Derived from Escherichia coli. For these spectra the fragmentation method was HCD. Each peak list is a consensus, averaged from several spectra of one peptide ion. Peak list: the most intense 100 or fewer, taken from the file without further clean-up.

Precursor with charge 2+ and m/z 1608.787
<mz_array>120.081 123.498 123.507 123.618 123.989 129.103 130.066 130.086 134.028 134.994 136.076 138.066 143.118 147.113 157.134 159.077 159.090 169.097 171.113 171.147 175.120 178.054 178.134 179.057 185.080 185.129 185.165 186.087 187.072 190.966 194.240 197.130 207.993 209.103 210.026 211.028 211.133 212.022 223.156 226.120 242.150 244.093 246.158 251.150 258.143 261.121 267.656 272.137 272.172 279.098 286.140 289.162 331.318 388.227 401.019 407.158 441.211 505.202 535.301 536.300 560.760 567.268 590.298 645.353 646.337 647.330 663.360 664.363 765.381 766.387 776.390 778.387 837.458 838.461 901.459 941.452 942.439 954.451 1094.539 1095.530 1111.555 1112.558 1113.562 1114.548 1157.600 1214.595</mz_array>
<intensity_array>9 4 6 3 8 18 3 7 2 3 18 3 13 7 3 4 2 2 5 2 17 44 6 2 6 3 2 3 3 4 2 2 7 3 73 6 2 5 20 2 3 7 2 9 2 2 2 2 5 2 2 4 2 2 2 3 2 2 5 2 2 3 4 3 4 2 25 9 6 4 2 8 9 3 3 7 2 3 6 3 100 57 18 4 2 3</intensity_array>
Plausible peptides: {"VINSGQVC(cam)NC(cam)AERVYVQKGIYDQFVNR": 0.90}
Elemental formula: C138H218N42O43S2
Explained intensity: 45%
Organism: Escherichia coli
Matched peaks: 175.120 -> y1+ | 289.162 -> y2+ | 535.301 -> y4+ | 663.360 -> y5+ | 778.387 -> y6+ | 941.452 -> y7+ | 1111.555 -> y9+ | 272.137 -> y2-NH3+ | 646.337 -> y5-NH3+ | 1094.539 -> y9-NH3+ | 1114.548 -> y18-NH3++ | 954.451 -> b9-H2O+ | 185.165 -> a2+ | 407.158 -> int YDQ | 120.081 -> Imm-F | 136.076 -> Imm-Y | 536.300 -> y4+ 13C | 647.330 -> y5-NH3+ 13C | 664.363 -> y5+ 13C | 942.439 -> y7+ 13C | 1095.530 -> y9-NH3+ 13C | 1112.558 -> y9+ 13C | 1113.562 -> y9+ 13C2